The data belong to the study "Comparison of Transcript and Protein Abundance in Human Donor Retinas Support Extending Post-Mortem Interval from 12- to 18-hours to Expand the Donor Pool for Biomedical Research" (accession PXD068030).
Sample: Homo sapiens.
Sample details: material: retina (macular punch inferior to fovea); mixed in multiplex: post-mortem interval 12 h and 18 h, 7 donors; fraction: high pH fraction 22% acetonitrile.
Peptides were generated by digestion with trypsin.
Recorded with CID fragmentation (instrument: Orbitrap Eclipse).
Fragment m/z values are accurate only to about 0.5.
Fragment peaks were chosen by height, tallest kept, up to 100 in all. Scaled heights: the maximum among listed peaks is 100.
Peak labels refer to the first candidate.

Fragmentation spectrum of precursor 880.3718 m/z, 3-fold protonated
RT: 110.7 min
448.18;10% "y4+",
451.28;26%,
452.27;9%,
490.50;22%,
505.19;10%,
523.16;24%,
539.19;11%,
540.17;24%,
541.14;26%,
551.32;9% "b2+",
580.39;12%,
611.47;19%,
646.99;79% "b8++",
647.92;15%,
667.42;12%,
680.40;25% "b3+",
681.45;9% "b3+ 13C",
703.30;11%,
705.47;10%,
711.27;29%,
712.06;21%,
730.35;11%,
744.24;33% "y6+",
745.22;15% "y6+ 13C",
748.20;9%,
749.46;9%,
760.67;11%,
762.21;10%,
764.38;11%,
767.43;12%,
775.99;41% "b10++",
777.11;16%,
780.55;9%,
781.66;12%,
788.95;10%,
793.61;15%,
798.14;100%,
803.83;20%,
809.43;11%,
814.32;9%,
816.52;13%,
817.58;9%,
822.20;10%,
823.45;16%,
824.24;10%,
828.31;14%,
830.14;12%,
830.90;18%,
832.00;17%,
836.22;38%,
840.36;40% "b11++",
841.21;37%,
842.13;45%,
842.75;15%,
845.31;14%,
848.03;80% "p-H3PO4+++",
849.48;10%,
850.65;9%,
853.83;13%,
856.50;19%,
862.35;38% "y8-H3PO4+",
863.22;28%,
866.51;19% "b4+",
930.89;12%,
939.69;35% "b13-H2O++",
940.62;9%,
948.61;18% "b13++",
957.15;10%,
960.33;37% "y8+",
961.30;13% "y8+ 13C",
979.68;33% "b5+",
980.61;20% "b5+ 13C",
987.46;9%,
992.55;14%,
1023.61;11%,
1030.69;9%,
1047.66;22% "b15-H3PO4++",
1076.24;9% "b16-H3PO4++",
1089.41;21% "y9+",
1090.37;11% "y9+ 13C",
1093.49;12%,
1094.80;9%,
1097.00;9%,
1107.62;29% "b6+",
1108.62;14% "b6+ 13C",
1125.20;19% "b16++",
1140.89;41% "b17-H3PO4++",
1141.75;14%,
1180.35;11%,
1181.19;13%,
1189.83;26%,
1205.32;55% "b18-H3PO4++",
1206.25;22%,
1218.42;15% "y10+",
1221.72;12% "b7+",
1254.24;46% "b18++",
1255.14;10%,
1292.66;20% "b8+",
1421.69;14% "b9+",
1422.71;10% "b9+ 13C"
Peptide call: (+304.21)-FVEWLQNAEEESES(+79.97)EGEEN [95%]
Modified residues: a TMTpro tag on the N-terminus and phosphorylation on S14; Error: +0.6 ppm; Backbone bonds with an ion: 14 of 18; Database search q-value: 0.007; Protein match: eIF5-mimic protein 1 (BZW2, Q9Y6E2); Residues whose order the peaks leave open: F1-V2, S12-E13, S14-E15